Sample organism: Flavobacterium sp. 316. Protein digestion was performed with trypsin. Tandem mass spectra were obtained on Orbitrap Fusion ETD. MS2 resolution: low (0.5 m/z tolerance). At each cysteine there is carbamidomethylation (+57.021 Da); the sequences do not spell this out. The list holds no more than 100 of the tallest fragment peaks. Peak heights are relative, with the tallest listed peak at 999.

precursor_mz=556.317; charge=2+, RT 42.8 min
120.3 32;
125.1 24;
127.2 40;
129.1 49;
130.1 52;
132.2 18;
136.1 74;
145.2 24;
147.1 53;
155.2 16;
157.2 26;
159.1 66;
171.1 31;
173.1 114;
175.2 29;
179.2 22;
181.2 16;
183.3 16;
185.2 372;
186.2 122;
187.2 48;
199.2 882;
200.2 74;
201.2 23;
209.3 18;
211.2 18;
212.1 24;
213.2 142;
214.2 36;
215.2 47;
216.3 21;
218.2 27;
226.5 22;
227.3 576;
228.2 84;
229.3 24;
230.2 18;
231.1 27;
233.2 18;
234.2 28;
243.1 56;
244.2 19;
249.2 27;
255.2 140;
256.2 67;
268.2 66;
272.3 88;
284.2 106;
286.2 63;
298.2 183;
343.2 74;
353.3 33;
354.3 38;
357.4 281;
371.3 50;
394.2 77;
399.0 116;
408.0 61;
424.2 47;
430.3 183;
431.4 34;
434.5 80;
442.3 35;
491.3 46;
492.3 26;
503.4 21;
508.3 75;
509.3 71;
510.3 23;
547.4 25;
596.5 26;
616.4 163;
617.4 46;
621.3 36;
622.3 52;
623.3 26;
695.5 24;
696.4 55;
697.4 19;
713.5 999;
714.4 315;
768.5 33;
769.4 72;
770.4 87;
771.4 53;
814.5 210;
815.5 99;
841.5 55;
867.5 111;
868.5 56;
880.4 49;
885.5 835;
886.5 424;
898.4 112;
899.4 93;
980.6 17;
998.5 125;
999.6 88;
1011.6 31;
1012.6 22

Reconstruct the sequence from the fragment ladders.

Converting the precursor at m/z 556.317 (2+) to neutral mass gives 1110.619 Da.

The y series goes from the C-terminus, and its starting value is water plus a proton (19.018):
y1 175.2: +156.2 = R
y2 272.3: +97.1 = P
y3 343.2: +70.9 = A
y4 430.3: +87.1 = S
y5 616.4: +186.1 = W
y6 713.5: +97.1 = P
y7 814.5: +101.0 = T
y8 885.5: +71.0 = A
y9 998.5: +113.0 = L/I
The last y ion falls 113.1 short of MH+, which corresponds to L/I

b fragments, read from the N-terminus, starting with one proton (1.007):
b2 227.3: +226.3 = possibly E + P, or L/I + L/I
b3 298.2: +70.9 = A
b? 769.4: +471.2 = residues left unassigned
From the final b ion to the whole peptide (MH+ minus water): 324.2 = residues left unassigned

For the matched peptide, ILATPWSAPR, the calculated mass is 1110.619 Da. Caveat: nothing in these steps tells L from I.

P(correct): 99%
Matched peaks:
y1 175.2
y2 272.3
y3 343.2
y4 430.3
y5 616.4
y6 713.5
y6++ 357.4
y7 814.5
y8 885.5
y9 998.5
b2 227.3
b3 298.2
b7 769.4
y1-H2O 157.2
y2-NH3 255.2
y6-H2O 695.5
y6-NH3 696.4
y7-H2O++ 399.0
y8-H2O 867.5
y8-H2O++ 434.5
y9-H2O 980.6
b2-H2O 209.3
a2 199.2
a4 371.3
imm W 159.1
y4 isotope 431.4
y5 isotope 617.4
y6-NH3 isotope 697.4
y6 isotope 714.4
y7 isotope 815.5
y8 isotope 886.5
y9 isotope 999.6